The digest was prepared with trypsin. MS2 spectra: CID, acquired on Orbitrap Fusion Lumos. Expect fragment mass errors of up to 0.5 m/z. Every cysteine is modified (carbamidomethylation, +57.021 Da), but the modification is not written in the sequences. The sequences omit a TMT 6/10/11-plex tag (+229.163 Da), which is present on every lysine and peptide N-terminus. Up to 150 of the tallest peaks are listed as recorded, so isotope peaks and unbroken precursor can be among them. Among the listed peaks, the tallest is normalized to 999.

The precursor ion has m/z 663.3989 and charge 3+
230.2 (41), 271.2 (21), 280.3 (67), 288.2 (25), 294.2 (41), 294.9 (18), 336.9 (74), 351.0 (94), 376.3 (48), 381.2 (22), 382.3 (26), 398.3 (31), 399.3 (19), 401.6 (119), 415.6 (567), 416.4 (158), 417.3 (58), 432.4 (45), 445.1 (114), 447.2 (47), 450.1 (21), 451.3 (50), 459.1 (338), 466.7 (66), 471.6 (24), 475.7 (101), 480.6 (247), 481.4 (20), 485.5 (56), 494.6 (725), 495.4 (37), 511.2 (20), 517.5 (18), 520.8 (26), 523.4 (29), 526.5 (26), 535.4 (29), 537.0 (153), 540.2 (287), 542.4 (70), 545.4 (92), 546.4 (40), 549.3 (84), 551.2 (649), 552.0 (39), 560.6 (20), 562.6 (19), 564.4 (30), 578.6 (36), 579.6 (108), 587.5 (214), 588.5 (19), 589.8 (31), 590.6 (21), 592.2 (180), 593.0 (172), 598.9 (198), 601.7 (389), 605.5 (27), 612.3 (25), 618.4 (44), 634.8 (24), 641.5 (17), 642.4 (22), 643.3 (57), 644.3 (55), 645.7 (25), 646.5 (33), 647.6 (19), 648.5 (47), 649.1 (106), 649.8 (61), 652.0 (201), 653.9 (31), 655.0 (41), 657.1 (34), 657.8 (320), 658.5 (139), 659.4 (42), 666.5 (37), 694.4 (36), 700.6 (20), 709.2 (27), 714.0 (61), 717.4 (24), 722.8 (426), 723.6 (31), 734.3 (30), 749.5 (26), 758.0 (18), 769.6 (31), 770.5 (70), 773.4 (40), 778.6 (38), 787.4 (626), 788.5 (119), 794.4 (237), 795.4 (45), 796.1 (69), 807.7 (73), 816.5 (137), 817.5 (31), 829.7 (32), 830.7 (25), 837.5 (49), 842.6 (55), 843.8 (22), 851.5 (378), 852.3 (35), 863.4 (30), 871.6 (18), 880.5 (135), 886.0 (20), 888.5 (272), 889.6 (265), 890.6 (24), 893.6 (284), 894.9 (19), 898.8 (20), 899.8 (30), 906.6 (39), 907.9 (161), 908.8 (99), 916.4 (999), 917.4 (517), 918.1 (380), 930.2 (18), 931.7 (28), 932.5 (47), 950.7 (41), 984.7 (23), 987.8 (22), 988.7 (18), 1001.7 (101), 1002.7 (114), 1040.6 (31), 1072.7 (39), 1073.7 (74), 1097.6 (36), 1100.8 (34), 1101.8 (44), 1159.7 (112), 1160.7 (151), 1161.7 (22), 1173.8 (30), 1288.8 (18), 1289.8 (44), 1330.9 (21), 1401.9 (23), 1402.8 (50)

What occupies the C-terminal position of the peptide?
R (arginine).

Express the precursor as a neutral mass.
Evaluating 3 × (m/z − 1.00728) gives 1987.175 Da.

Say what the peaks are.
271.2,y(2)-NH3
288.2,y(2)
351.0,b(2)++
398.3,y(3)-H2O
415.6,b(3)++
416.4,y(3)
417.3,y(3) 13C
445.1,y(7)++
459.1,b(4)++
494.6,b(5)++
537.0,y(9)++
545.4,y(4)
546.4,y(4) 13C
551.2,b(6)++
587.5,b(1)
588.5,b(1) 13C
601.7,b(7)++
657.8,precursor-H2O+++
658.5,y(5)
659.4,y(5) 13C
700.6,b(2)
722.8,b(9)++
787.4,y(6)
788.5,y(6) 13C
888.5,y(7)
907.9,b(12)++
1001.7,y(8)
1072.7,y(9)
1100.8,b(6)
1159.7,y(10)
1288.8,y(11)
1330.9,b(8)
1401.9,y(12)

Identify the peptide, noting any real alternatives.
KLESALTELEQLR (prob. 99%)

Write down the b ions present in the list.
b1, b2, b3, b4, b5, b6, b7, b8, b9 and b12.

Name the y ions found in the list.
y2, y3, y4, y5, y6, y7, y8, y9, y10, y11 and y12.

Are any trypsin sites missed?
missed=1; after K1.

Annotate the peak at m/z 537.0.
The ion at m/z 537.0 is y(9)++, corresponding to the last 9 residues (ALTELEQLR), charge 2+.